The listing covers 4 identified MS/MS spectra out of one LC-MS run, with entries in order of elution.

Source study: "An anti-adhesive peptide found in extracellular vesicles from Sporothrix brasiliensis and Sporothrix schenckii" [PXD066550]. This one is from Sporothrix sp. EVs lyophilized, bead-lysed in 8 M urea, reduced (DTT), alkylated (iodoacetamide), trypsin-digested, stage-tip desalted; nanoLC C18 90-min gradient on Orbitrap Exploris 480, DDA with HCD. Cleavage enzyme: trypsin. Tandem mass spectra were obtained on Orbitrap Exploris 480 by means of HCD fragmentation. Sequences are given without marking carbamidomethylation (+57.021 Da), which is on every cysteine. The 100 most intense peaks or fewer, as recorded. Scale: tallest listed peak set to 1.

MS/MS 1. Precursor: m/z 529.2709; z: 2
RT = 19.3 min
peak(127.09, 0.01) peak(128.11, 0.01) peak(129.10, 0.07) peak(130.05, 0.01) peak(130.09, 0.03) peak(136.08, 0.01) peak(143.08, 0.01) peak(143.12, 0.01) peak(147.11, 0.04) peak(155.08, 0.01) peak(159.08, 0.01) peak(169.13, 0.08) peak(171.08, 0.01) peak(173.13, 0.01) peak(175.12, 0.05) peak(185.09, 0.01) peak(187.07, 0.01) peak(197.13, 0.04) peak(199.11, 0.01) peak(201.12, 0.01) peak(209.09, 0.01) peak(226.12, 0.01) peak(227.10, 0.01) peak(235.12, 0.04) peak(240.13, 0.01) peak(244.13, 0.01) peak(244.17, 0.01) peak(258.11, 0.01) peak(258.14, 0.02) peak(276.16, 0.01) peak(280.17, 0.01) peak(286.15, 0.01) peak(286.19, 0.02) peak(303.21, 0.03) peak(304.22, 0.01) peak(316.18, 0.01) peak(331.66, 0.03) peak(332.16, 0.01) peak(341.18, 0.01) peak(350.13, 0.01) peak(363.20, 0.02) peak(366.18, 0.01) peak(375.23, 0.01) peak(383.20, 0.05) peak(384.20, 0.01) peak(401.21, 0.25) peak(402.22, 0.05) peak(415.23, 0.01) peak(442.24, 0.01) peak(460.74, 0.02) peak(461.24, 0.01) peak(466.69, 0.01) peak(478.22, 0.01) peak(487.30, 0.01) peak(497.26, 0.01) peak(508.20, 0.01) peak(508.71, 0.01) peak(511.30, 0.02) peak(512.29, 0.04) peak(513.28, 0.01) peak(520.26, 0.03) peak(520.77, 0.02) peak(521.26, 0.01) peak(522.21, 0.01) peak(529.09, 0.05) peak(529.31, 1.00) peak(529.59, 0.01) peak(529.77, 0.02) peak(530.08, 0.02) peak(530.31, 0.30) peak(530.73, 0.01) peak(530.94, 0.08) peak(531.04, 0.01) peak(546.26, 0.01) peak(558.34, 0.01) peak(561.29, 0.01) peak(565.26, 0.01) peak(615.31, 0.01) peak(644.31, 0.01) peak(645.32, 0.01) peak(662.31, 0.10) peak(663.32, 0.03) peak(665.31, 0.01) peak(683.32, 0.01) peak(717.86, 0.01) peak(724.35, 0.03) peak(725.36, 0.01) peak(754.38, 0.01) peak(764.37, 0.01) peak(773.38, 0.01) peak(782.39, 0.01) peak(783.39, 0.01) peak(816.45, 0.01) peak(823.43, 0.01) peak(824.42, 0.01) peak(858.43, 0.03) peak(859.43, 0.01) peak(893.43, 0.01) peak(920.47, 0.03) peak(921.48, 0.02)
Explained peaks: y1 at 147.11, y2 at 276.16, y3 at 375.23, y5 at 561.29, y6 at 724.35, y7 at 823.43, y8 at 920.47, y8++ at 460.74, b2 at 235.12, b4 at 497.26, b6 at 683.32, b7 at 782.39, y1-H2O at 129.10, y1-NH3 at 130.09, y2-H2O at 258.14, b3-H2O at 316.18, b6-H2O at 665.31, b7-H2O at 764.37, b8-H2O at 893.43, prec-H2O++ at 520.26, Imm-Y at 136.08, y8++ 13C at 461.24, prec-H2O++ 13C at 520.77, b7 13C at 783.39, y7 13C at 824.42, y8 13C at 921.48
Proposed peptides:
- HPVYGEVEK, probability 0.99
Modified residues: none
Theoretical neutral mass: 1056.5240 Da
Mass error: +3.1 ppm

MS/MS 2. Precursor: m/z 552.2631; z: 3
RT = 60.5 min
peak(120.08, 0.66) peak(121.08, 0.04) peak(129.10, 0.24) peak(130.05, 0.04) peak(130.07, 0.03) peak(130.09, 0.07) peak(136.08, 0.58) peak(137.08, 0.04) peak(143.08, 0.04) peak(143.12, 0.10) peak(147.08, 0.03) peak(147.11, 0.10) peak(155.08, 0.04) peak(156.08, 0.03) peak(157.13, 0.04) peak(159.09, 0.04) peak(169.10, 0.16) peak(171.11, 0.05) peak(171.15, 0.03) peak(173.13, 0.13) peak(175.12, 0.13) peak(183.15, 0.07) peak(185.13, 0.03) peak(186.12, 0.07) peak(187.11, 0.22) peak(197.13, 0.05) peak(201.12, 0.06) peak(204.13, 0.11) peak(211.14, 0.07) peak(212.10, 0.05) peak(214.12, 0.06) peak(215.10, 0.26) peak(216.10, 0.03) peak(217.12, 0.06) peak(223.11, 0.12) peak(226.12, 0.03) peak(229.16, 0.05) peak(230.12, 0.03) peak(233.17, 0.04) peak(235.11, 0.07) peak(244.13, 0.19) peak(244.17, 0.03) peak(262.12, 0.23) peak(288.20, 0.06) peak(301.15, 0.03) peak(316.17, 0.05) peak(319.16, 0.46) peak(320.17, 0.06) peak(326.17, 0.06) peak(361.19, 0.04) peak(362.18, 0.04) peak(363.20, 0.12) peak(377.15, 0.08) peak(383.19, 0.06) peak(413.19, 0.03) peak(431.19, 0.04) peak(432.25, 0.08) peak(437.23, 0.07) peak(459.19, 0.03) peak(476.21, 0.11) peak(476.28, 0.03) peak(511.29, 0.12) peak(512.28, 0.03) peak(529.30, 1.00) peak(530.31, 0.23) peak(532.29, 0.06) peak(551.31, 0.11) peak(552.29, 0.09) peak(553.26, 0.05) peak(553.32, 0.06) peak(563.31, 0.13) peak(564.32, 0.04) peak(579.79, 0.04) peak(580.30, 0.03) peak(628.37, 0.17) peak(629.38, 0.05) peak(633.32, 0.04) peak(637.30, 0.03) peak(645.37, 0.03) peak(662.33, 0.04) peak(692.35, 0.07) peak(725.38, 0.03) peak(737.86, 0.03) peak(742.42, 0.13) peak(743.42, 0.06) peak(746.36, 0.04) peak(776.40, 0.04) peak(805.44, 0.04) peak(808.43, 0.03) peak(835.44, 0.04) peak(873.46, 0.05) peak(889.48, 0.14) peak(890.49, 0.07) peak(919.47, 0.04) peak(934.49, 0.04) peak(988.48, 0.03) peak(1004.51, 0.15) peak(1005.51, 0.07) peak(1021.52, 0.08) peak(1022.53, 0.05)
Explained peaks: y1 at 175.12, y3 at 363.20, y4 at 476.28, y5 at 563.31, y6 at 692.35, y7 at 805.44, y8 at 934.49, y9 at 1021.52, y10++ at 579.79, y13++ at 746.36, y9-NH3 at 1004.51, y13-NH3++ at 737.86, Imm-F at 120.08, Imm-Y at 136.08, Imm-F 13C at 121.08, Imm-Y 13C at 137.08, y5 13C at 564.32, y10++ 13C at 580.30, y9-NH3 13C at 1005.51, y9 13C at 1022.53
Proposed peptides:
- YGEFHSELESISTR, probability 0.99
Modified residues: none
Theoretical neutral mass: 1653.7635 Da
Mass error: +2.4 ppm

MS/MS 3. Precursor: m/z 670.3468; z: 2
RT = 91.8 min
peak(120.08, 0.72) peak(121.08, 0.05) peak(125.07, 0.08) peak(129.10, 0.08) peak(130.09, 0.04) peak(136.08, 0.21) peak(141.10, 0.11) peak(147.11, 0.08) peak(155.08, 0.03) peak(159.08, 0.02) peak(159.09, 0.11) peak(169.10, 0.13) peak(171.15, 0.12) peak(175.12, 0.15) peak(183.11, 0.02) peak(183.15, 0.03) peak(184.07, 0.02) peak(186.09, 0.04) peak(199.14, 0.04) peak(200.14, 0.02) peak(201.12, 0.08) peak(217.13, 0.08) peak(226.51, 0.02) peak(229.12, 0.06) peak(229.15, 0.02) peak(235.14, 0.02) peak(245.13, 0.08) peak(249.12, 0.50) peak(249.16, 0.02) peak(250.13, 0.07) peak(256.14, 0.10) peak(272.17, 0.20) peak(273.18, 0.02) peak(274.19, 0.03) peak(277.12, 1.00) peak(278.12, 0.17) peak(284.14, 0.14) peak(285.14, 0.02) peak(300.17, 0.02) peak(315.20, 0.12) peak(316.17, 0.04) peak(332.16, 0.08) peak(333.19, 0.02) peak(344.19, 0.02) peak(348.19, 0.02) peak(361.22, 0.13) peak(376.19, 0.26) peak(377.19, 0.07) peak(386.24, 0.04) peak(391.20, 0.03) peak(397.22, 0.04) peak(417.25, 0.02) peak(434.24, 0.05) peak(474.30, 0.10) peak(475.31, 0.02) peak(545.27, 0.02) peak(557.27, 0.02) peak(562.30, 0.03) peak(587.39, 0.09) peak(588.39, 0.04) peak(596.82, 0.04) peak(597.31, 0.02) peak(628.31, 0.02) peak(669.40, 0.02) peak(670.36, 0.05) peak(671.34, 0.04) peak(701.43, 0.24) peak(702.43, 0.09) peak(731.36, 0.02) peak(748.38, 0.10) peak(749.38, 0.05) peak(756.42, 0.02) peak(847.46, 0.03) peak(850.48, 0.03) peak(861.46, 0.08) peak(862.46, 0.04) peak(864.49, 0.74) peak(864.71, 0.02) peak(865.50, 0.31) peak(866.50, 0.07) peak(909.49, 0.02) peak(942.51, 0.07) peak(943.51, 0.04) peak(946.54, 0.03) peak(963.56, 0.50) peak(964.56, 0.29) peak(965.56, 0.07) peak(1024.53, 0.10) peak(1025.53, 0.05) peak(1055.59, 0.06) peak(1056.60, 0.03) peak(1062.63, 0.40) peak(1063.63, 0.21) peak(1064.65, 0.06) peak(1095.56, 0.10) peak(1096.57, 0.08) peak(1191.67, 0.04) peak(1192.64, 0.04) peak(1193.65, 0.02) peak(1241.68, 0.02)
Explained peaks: y1 at 147.11, y2 at 333.19, y3 at 434.24, y4 at 562.30, y5 at 748.38, y6 at 861.46, y7 at 1024.53, y8 at 1095.56, y9++ at 596.82, b2 at 245.13, b3 at 316.17, y1-H2O at 129.10, y1-NH3 at 130.09, y4-NH3 at 545.27, y5-NH3 at 731.36, a2 at 217.13, int(PAY) at 332.16, int(AYI) at 348.19, Imm-F at 120.08, Imm-Y at 136.08, Imm-W at 159.09, Imm-F 13C at 121.08, y9++ 13C at 597.31, y5 13C at 749.38, y6 13C at 862.46, y7 13C at 1025.53, y8 13C at 1096.57
Proposed peptides:
- FPAYIWQTWK, probability 0.99
Modified residues: none
Theoretical neutral mass: 1338.6761 Da
Mass error: +2.2 ppm
Likely also present: FEVVYNLLSVR/2 at m/z 669.88, with y1 at 175.12, y2 at 274.19, b2 at 277.12, y3 at 361.22, b3 at 376.19, y4 at 474.30, y5 at 587.39, y6 at 701.43, y7 at 864.49, y8 at 963.56, y9 at 1062.63, y10 at 1191.67

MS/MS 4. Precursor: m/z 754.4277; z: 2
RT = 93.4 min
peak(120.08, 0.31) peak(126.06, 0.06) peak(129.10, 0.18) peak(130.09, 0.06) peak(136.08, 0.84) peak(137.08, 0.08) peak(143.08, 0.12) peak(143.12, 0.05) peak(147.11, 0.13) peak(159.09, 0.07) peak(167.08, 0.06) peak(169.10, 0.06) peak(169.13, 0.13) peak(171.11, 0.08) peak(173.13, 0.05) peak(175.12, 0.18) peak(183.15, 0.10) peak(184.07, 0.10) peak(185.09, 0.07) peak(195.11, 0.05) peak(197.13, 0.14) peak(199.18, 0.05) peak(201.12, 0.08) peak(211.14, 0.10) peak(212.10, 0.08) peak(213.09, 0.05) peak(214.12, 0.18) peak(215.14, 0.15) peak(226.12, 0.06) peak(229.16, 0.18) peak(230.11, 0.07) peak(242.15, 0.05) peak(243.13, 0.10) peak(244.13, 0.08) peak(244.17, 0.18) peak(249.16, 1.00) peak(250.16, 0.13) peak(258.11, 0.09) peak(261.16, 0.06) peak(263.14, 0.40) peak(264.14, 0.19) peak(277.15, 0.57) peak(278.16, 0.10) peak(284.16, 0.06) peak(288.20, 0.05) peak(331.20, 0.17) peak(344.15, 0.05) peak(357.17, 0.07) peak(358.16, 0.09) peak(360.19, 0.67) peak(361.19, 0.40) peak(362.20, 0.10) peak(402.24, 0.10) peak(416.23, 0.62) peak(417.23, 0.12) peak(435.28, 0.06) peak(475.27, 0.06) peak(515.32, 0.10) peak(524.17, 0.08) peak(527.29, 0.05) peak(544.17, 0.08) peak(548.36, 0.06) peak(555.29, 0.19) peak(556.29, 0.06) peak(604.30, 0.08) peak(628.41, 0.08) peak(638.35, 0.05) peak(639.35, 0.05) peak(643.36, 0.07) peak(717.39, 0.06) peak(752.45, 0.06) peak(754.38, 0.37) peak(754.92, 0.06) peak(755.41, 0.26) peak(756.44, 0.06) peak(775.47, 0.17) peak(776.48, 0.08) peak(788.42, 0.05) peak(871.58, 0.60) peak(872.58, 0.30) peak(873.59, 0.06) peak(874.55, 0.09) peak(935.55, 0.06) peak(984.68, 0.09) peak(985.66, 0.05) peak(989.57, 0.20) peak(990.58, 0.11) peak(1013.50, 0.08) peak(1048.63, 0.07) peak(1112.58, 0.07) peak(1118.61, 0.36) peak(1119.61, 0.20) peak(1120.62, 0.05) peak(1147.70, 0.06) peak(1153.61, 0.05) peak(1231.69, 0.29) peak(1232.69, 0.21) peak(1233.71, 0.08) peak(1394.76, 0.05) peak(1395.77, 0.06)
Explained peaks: y1 at 147.11, y2 at 244.17, y3 at 331.20, y4 at 402.24, y5 at 515.32, y6 at 628.41, y7 at 775.47, y8 at 874.55, y9 at 989.57, y10 at 1118.61, y11 at 1231.69, y12 at 1394.76, b2 at 277.15, y1-H2O at 129.10, y1-NH3 at 130.09, a2 at 249.16, int(EDV) at 344.15, int(IED) at 358.16, Imm-F at 120.08, Imm-Y at 136.08, Imm-Y 13C at 137.08, a2 13C at 250.16, b2 13C at 278.16, y9 13C at 990.58, y10 13C at 1119.61, y10 13C2 at 1120.62, y11 13C at 1232.69, y12 13C at 1395.77
Proposed peptides:
- IYIEDVFLLASPK, probability 0.99
Modified residues: none
Theoretical neutral mass: 1506.8334 Da
Mass error: +4.9 ppm